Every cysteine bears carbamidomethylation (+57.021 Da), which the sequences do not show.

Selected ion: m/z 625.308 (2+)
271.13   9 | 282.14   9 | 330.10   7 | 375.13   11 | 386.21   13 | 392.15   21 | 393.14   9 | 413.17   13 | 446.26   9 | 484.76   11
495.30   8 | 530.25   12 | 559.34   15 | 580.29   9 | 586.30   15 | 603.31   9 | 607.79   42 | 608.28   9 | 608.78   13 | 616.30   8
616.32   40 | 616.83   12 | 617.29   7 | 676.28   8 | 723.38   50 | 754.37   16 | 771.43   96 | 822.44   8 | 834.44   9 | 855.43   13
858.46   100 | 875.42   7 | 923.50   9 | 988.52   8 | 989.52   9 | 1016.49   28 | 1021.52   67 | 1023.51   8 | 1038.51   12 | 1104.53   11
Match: NNYSPDIEGIK
Confidence: 0.99
Modified residues: none | Calculated mass: 1248.5986 Da | Intensity explained: 44% | Bonds covered: 5 of 10 | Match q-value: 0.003 | Protein: Aromatic-amino-acid aminotransferase 2 (NEF87_002444, A0ABY6HUD6) | Residues: 144-154 | Order taken from the database: P5-D6, E8-K11
Identified fragments: y4 at 446.26 | y5 at 559.34 | y7 at 771.43 | y7²⁺ at 386.21 | y8 at 858.46 | y9 at 1021.52 | b3 at 392.15 | b3-NH3 at 375.13 | precursor-H2O²⁺ at 616.30

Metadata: organism=Candidatus Lokiarchaeum ossiferum. Sample details: material: formaldehyde-crosslinked cell lysate; treatment: IgG beads (control); extract: immunoprecipitation, on-bead digest. The digest was prepared with trypsin. These spectra were measured on timsTOF HT.